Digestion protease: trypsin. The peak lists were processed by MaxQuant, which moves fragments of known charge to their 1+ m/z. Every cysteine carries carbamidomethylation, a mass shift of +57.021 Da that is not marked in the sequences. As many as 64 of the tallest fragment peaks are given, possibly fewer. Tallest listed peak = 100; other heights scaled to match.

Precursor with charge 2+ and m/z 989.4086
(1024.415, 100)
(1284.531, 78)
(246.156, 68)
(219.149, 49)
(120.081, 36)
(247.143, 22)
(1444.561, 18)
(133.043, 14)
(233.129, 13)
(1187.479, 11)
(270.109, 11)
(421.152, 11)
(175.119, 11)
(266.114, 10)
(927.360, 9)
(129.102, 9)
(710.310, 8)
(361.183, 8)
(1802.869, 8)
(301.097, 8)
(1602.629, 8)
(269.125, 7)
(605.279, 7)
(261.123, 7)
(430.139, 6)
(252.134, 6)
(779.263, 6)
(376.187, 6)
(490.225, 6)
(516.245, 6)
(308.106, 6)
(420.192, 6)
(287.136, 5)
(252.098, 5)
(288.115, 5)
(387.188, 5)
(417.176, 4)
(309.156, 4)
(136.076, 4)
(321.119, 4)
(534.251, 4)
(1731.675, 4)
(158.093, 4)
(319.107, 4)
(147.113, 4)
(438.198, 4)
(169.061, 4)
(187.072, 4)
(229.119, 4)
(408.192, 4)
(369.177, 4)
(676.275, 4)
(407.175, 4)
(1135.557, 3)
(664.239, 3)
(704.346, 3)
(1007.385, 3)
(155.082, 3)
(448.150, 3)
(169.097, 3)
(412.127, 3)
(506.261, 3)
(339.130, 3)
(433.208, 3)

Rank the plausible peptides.
- FVEGTCPYPGCGYEDAR (almost certain)

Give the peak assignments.
immonium F at 120.081, immonium C(cam) at 133.043, immonium Y at 136.076, int PG at 155.082, y1-NH3 at 158.093, int EG-H2O at 169.061, y1 at 175.119, int EG at 187.072, a2 at 219.149, int VE at 229.119, int PY-CO at 233.129, y2 at 246.156, b2 at 247.143, int PY at 261.123, int GTC-H2O at 301.097, int GTC at 319.107, y3 at 361.183, b3 at 376.187, int VEGT at 387.188, int CPY at 421.152, b4 at 433.208, int EGTC at 448.150, y4 at 490.225, a5 at 506.261, b5-H2O at 516.245, b5 at 534.251, int PGCGYE at 664.239, b6-H2O at 676.275, y6 at 710.310, y8 at 927.360, y9-NH3 at 1007.385, y9 at 1024.415, y10 at 1187.479, y11 at 1284.531, y12 at 1444.561, y14 at 1602.629, y15 at 1731.675

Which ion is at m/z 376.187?
Peak m/z 376.187 -> b3: the first 3 residues (FVE), charge 1+.

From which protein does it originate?
Methionine--tRNA ligase, cytoplasmic (LOC118279867, A0A9R0E3E4, Spodoptera frugiperda), residues 393 to 409 (shared; other genes: 1).